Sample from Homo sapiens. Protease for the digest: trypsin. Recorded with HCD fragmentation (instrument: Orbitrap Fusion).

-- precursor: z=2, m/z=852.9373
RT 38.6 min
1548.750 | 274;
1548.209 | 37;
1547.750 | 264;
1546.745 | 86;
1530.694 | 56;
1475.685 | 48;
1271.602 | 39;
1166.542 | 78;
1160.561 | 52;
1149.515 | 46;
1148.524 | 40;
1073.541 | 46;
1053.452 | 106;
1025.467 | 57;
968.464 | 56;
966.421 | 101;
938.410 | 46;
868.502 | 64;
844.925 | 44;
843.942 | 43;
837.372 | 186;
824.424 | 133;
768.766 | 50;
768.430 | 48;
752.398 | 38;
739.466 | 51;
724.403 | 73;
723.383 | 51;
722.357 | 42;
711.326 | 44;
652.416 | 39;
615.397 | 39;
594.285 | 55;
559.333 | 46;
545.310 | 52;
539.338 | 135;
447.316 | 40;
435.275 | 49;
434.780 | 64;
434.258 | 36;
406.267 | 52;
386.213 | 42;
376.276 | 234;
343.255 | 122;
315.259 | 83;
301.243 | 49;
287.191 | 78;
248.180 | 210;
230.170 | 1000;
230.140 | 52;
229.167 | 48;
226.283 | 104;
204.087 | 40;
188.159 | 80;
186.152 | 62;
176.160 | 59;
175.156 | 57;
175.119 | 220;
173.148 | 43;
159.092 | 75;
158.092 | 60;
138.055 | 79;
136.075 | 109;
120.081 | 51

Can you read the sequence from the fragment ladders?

At charge 2+, a precursor m/z of 852.9373 gives a neutral mass of 1703.860 Da.

We read the y series from the C-terminus, starting from water plus a proton (19.018):
y1 376.276: +357.258 = K(+229.16)
y2 539.338: +163.062 = Y
y3 652.416: +113.078 = L/I
y4 739.466: +87.050 = S
y5 868.502: +129.036 = E
y ion 1271.602: +403.100 = residues not identified by this step
Last y ion to whole peptide (MH+): 433.27 = a gap that may be F + G, after taking off the terminal +229.16 (this step gives no order)

b series from the N-terminal end, starting value H+ (1.007):
b1 287.191: +286.184 = G with the terminal +229.16
b2 434.258: +147.067 = F
b3 594.285: +160.027 = C(+57.02)
b4 722.357: +128.072 = Q
b5 837.372: +115.015 = D
b6 966.421: +129.049 = E
b7 1053.452: +87.031 = S
b8 1166.542: +113.090 = L/I
MH+ less water exceeds the last b ion by 520.31, corresponding to a gap that may be K(+229.16) + Y (this step gives no order)

Matched peptide: [TMT6plex]-GFC[Carbamidomethyl]QDESIYK[TMT6plex]. Calculated mass: 1703.859 Da. The mass differences alone cannot distinguish L from I.

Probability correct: 99%
Interpreted peaks:
mz,ion
230.170,intact tag
376.276,y1
837.372,b5
539.338,y2
136.075,immonium Y
1053.452,b7
966.421,b6
1166.542,b8
287.191,b1
868.502,y5
594.285,b3
406.267,a2
739.466,y4
120.081,immonium F
1149.515,b8-NH3
843.942,prec-H2O++
722.357,b4
1148.524,b8-H2O
652.416,y3
1271.602,y8
434.258,b2